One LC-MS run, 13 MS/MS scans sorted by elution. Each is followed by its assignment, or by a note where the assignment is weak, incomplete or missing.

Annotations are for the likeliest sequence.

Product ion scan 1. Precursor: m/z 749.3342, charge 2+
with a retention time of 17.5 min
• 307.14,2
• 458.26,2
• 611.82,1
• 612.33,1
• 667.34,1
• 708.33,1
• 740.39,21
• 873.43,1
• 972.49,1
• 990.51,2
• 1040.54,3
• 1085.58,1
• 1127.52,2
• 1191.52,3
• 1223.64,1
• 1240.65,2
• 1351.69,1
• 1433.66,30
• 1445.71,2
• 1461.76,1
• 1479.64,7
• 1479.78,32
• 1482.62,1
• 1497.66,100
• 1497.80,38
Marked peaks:
307.14  y2 +C(cam)K
1191.52  b11
1127.52  b11-CH4SO
1497.66  precursor
First choice: LRNQTGAGMM(ox)DC(cam)K, probability 40%; else LRNQTGAGM(ox)MDC(cam)K, probability 20%
The site of the modification is ambiguous.

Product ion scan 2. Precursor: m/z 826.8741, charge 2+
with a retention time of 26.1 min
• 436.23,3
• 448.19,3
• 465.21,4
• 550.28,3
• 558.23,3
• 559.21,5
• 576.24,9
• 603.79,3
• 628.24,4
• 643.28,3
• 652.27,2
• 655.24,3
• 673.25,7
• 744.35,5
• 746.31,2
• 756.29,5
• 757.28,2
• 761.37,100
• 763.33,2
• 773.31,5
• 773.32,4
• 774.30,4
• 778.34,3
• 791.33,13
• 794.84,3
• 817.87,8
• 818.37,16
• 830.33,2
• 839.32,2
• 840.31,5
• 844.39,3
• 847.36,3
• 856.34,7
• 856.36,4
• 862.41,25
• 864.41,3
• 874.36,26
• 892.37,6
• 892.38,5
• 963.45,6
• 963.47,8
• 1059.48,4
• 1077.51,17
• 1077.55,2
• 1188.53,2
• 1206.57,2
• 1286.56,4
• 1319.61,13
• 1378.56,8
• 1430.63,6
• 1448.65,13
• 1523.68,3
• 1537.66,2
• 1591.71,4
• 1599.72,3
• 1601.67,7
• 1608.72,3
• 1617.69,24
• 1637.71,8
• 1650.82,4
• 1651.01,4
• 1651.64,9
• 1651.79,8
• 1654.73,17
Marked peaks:
436.23  y4
550.28  y5 +N
761.37  y7 +PN
862.41  y8 +T
963.47  y9 +T
1077.51  y10 +N
1319.61  y12 +NQ
1448.65  y13 +E
576.24  b5
791.33  b7 +NT
892.38  b8 +T
744.35  y7-NH3
1188.53  y11-NH3
1430.63  y13-H2O
558.23  b5-H2O
559.21  b5-NH3
673.25  b6-NH3
773.32  b7-H2O
774.30  b7-NH3
874.36  b8-H2O
817.87  precursor-H2O++
818.37  precursor-NH3++
First choice: GFENQNTTPNNGGFR, probability 99%
PTMs: none
Monoisotopic mass: 1651.7339 Da
Residues the ladder does not order: G1-F2, N4-Q5, P9-N10, G12-R15

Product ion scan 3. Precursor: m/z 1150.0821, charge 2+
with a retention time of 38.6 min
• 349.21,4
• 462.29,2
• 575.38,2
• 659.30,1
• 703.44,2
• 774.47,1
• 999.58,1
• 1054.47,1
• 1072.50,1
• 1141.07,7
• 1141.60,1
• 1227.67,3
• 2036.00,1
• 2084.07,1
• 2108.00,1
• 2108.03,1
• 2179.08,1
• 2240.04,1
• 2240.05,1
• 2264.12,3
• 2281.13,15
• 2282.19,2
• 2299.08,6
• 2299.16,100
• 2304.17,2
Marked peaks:
349.21  y3 +TTK
462.29  y4 +I
575.38  y5 +L
703.44  y6 +Q
774.47  y7 +A
999.58  y10 +GPA
1227.67  y12 +NN
2084.07  y20
659.30  b6
1072.50  b10
1054.47  b10-H2O
1141.07  precursor-H2O++
2299.16  precursor
First choice: TNTINDENGINNGPAAQLITTK, probability 90%
PTMs: none
Monoisotopic mass: 2298.1452 Da
Residues the ladder does not order: T1-N2, T3-D6, E7-I10, G13-A15, T20-K22

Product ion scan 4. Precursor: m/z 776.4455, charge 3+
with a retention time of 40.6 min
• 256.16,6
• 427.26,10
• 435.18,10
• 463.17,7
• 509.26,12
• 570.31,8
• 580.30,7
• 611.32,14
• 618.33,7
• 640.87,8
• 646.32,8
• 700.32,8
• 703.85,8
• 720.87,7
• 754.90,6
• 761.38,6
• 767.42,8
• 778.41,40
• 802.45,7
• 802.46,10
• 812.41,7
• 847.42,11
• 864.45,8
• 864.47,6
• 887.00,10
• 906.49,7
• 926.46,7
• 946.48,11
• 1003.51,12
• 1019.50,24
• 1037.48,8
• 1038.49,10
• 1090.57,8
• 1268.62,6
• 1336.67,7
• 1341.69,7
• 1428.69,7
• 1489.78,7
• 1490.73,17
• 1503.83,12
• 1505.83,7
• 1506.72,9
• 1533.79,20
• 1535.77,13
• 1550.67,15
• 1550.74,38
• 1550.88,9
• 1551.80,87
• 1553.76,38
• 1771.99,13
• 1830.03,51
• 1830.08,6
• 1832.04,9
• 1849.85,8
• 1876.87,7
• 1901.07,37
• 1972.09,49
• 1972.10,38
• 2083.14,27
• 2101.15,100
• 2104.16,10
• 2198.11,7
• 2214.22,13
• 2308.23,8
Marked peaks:
1503.83  y12
887.00  y15++ +GIV
1830.03  y16 +G
1901.07  y17 +A
1972.09  y18 +A
2101.15  y19 +E
2214.22  y20 +I
427.26  b4
2083.14  y19-H2O
761.38  b15-NH3++
First choice: IIEAAGGIVNNENKDILFIKR, probability 90%
PTMs: none
Monoisotopic mass: 2326.3009 Da
Residues the ladder does not order: G7-V9, N10-R21

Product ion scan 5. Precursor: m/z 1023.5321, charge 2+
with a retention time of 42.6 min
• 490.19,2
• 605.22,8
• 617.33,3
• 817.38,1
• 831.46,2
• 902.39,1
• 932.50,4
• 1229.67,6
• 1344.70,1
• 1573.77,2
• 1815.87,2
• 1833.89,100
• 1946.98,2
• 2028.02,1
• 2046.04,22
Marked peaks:
617.33  y5
831.46  y7 +TI
932.50  y8 +T
1229.67  y11 +PSI
1344.70  y12 +D
1573.77  y14 +ND
1833.89  y16 +PY
1946.98  y17 +I
817.38  b7
1815.87  y16-H2O
2046.04  precursor
490.19  internal PYND
605.22  internal PYNDD
First choice: VIPYNDDPSITTIQDINK, probability 90%
PTMs: none
Monoisotopic mass: 2045.0317 Da
Residues the ladder does not order: P3-Y4, N5-D6, P8-I10, T12-I13, Q14-K18

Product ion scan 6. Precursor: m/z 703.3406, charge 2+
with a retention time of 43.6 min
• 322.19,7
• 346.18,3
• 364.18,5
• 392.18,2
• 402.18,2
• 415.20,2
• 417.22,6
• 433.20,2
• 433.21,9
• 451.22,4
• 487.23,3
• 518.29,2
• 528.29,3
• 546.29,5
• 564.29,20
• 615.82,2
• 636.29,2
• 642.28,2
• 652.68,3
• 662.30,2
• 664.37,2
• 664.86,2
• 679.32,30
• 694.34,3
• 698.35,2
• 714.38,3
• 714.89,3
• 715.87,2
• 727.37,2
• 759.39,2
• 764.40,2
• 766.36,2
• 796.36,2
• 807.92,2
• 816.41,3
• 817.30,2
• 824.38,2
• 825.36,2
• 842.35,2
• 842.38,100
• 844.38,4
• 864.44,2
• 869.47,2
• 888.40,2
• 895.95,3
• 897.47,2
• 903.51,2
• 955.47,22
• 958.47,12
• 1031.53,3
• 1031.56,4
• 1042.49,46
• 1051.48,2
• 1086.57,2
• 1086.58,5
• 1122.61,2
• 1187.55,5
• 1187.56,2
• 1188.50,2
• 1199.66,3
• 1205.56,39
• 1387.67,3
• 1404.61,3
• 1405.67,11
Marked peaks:
417.22  y4
679.32  y6 +DF
955.47  y8 +IY
1042.49  y9 +S
1205.56  y10 +Y
364.18  b3 +SIY
451.22  b4 +S
564.29  b5 +I
727.37  b6 +Y
842.38  b7 +D
825.36  y7-NH3
1187.55  y10-H2O
346.18  b3-H2O
433.21  b4-H2O
546.29  b5-H2O
824.38  b7-H2O
694.34  precursor-H2O++
1405.67  precursor
392.18  internal IYD
First choice: SIYSIYDFGGQR, probability 99%
PTMs: none
Monoisotopic mass: 1404.6674 Da
Residues the ladder does not order: S1-I2, G9-R12

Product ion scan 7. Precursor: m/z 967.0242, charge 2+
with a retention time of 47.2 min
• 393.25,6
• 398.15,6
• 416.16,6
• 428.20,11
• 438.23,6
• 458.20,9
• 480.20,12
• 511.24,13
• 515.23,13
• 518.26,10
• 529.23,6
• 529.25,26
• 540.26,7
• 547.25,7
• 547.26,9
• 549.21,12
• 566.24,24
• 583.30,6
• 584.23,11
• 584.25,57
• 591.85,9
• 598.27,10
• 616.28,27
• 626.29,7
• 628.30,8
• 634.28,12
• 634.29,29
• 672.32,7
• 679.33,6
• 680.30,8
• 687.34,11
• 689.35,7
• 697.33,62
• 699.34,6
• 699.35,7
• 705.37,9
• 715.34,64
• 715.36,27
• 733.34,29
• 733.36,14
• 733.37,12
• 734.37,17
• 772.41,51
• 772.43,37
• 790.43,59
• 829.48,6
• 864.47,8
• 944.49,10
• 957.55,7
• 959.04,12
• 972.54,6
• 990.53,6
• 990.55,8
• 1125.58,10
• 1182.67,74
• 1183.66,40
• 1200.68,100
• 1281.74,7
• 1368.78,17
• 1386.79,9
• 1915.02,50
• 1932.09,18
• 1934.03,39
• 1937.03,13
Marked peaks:
790.43  y8
990.55  y10 +SI
1200.68  y12 +PI
1386.79  y14 +SV
547.25  b6
634.29  b7 +S
733.36  b8 +V
772.41  y8-H2O
972.54  y10-H2O
1182.67  y12-H2O
1183.66  y12-NH3
591.85  y12-H2O++
1281.74  y13-H2O
1368.78  y14-H2O
864.47  y18-NH3++
416.16  b5-H2O
529.25  b6-H2O
616.28  b7-H2O
715.34  b8-H2O
1125.58  b12-H2O
First choice: GMASSISVPISIPSSLTGTK, probability 90%
PTMs: none
Monoisotopic mass: 1932.0238 Da
Residues the ladder does not order: G1-I6, P9-I10, S11-I12, P13-K20

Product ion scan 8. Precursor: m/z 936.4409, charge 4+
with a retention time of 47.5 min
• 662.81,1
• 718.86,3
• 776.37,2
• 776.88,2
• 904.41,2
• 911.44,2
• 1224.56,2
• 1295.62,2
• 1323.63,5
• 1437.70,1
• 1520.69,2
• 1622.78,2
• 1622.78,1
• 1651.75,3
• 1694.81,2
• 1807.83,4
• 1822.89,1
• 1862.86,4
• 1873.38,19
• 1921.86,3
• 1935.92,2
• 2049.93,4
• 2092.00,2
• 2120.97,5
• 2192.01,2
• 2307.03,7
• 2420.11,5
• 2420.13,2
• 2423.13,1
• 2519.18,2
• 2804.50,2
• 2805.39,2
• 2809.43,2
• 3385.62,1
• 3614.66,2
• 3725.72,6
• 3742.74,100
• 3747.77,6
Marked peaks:
1520.69  y14
1651.75  y15 +M
1807.83  y17 +GV
904.41  y17++
1921.86  y18 +N
2049.93  y19 +Q
2120.97  y20 +A
2192.01  y21 +A
2307.03  y22 +D
2420.11  y23 +I
2519.18  y24 +V
3614.66  y33
1224.56  b10
1323.63  b11 +V
718.86  b12++ +I
776.37  b13++ +D
1622.78  b14 +A
911.44  b16++ +AQ
1935.92  b17 +N
2092.00  b19 +GV
3742.74  precursor
776.88  b13++ 13C
First choice: KDDLSKFEC(cam)TVIDAAQNGVMDSSSRPNADDSTLR, probability 90%
PTMs: carbamidomethylation on C9
Monoisotopic mass: 3741.7210 Da
Residues the ladder does not order: D2-T10, G18-V19, D21-R34

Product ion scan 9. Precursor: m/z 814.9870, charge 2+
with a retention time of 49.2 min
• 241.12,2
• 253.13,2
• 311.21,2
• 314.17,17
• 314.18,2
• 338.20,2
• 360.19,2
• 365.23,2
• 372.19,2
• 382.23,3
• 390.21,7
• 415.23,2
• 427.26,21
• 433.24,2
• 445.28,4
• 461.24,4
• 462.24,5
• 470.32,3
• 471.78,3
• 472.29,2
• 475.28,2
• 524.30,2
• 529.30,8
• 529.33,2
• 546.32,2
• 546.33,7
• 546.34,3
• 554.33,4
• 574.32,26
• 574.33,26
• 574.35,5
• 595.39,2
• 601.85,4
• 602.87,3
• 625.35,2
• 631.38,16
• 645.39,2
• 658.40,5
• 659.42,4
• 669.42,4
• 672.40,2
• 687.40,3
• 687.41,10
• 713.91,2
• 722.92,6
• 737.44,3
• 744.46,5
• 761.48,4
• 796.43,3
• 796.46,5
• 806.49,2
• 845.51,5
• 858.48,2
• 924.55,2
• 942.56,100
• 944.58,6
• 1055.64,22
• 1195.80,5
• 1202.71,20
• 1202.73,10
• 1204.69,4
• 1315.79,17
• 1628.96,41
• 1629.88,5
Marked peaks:
574.35  y5
631.38  y6 +G
744.46  y7 +L
845.51  y8 +T
942.56  y9 +P
471.78  y9++
1055.64  y10 +L
1202.71  y11 +F
601.85  y11++
1315.79  y12 +I
658.40  y12++
722.92  y13++ +E
314.17  b3 +AIE
427.26  b4 +I
574.32  b5 +F
687.41  b6 +L
924.55  y9-H2O
713.91  y13-H2O++
806.49  precursor-NH3++
1628.96  precursor
554.33  internal PTLGGK
First choice: AIEIFLPTLGGKLEK, probability 99%
PTMs: none
Monoisotopic mass: 1627.9549 Da
Residues the ladder does not order: A1-I2, G11-K15

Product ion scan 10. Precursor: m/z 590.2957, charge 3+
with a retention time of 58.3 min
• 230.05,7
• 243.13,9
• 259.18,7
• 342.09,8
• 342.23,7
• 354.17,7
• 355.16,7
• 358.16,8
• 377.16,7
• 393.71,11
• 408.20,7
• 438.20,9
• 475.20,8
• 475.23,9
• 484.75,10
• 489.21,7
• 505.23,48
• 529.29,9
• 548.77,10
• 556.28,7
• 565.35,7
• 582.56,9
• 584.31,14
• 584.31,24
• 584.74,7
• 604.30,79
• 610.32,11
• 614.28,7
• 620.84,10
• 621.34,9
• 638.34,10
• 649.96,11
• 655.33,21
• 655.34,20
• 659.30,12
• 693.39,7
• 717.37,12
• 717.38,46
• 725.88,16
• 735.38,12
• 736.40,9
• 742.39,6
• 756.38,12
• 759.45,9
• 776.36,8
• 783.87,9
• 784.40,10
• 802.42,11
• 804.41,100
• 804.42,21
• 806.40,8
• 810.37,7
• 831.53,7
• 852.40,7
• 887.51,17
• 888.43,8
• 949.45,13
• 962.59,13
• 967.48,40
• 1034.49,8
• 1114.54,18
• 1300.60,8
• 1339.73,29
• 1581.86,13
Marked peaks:
505.23  y4
604.30  y5 +V
717.38  y6 +L
804.41  y7 +S
967.48  y8 +Y
1114.54  y9 +F
1300.60  y11 +DA
584.31  b7
655.34  b8 +A
802.42  b9 +F
393.71  y7-H2O++
949.45  y8-H2O
475.23  y8-H2O++
548.77  y9-H2O++
783.87  y15-H2O++
784.40  b9-H2O
1034.49  b11-H2O
First choice: ALGVGADAFYSLVDNEK, probability 99%
PTMs: none
Monoisotopic mass: 1767.8679 Da
Residues the ladder does not order: A1-A6, D14-K17

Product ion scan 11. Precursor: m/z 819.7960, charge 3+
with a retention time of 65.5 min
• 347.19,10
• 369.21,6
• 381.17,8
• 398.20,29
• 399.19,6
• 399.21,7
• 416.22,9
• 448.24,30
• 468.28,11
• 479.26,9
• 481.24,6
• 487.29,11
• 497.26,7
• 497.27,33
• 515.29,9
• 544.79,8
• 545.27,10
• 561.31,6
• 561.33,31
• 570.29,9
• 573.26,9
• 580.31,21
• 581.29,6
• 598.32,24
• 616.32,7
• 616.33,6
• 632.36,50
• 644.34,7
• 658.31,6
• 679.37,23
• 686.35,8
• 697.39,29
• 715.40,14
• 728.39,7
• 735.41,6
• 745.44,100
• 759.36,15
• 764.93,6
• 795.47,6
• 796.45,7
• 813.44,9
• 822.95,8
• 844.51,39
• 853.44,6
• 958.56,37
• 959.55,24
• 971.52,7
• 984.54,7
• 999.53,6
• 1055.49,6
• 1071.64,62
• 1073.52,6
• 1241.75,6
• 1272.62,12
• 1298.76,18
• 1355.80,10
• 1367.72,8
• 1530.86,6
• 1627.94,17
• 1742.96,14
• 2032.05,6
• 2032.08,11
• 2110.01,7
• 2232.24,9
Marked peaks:
347.19  y3 +AEK
448.24  y4 +T
561.33  y5 +L
632.36  y6 +A
745.44  y7 +L
844.51  y8 +V
958.56  y9 +N
1071.64  y10 +L
1241.75  y12 +GI
1298.76  y13 +G
1355.80  y14 +G
1742.96  y18
416.22  b4
515.29  b5 +V
616.33  b6 +T
715.40  b7 +V
813.44  y17-H2O++
398.20  b4-H2O
399.19  b4-NH3
497.27  b5-H2O
598.32  b6-H2O
697.39  b7-H2O
796.45  b8-H2O
487.29  a5
First choice: SIQSVTVVNSSGGGILNVLALTAEK, probability 99%
PTMs: none
Monoisotopic mass: 2456.3486 Da
Residues the ladder does not order: S1-S4, V8-S11, G14-I15, A23-K25

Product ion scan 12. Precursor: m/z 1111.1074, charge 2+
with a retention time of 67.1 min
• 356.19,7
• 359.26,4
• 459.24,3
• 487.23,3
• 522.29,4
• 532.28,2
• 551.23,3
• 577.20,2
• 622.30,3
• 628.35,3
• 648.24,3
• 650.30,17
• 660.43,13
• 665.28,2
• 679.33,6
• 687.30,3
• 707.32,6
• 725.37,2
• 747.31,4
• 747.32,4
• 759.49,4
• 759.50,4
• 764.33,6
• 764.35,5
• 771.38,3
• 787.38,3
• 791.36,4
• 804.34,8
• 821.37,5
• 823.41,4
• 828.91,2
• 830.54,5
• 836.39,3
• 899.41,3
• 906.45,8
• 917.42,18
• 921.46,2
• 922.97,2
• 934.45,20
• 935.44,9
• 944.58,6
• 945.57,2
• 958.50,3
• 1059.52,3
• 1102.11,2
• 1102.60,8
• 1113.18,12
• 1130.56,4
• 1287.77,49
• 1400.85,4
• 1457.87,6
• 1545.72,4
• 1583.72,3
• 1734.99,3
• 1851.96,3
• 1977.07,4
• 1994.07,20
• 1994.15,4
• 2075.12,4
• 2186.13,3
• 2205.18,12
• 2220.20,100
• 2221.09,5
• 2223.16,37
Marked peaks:
359.26  y3 +LVK
660.43  y6 +STI
759.50  y7 +V
830.54  y8 +A
944.58  y9 +N
1287.77  y12 +PVF
1400.85  y13 +L
1457.87  y14 +G
1734.99  y16 +YN
1994.07  y18 +QM
356.19  b3 +VQQ
487.23  b4 +M
650.30  b5 +Y
764.33  b6 +N
821.37  b7 +G
934.45  b8 +L
1130.56  b10 +PV
2075.12  b19
1977.07  y18-NH3
747.31  b6-NH3
804.34  b7-NH3
917.42  b8-NH3
459.24  a4
622.30  a5
906.45  a8
1102.11  precursor-H2O++
1102.60  precursor-NH3++
551.23  internal QQMY
First choice: VQQMYNGLPVFNAVSTILVK, probability 99%
PTMs: none
Monoisotopic mass: 2220.1977 Da
Residues the ladder does not order: V1-Q2, P9-V10, S15-I17, L18-V19

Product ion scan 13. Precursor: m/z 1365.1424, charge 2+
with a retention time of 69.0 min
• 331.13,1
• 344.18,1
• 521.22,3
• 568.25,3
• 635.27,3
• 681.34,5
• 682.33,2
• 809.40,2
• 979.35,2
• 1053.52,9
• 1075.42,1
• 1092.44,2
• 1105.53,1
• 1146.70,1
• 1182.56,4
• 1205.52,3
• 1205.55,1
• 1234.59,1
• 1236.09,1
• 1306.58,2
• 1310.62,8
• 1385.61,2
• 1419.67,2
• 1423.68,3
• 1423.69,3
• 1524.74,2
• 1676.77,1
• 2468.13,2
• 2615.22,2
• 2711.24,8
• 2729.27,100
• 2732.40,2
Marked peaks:
568.25  y4
681.34  y5 +L
809.40  y6 +Q
1053.52  y8 +PF
1182.56  y9 +E
1310.62  y10 +Q
1423.69  y11 +L
1524.74  y12 +T
2468.13  y20
1234.59  y20++
2615.22  y21 +F
521.22  b4
635.27  b5 +N
979.35  b8 +NDD
1092.44  b9 +I
1205.52  b10 +L
1306.58  b11 +T
1419.67  b12 +L
1676.77  b14 +QE
1075.42  b9-NH3
2729.27  precursor
First choice: NFC(cam)VNNDDILTLQEPFQLMFDR, probability 99%
PTMs: carbamidomethylation on C3
Monoisotopic mass: 2728.2625 Da
Residues the ladder does not order: C3-V4, N6-D8, P15-F16, M19-R22

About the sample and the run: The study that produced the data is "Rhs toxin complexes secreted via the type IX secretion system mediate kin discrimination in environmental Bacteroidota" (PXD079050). In terms of species, the sample is from Chryseobacterium nematophagum. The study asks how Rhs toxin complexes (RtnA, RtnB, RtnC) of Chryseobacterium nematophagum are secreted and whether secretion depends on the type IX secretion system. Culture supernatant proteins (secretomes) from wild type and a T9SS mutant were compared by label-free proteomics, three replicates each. Proteins were cut into peptides with trypsin. Mass spectrometer used: timsTOF HT.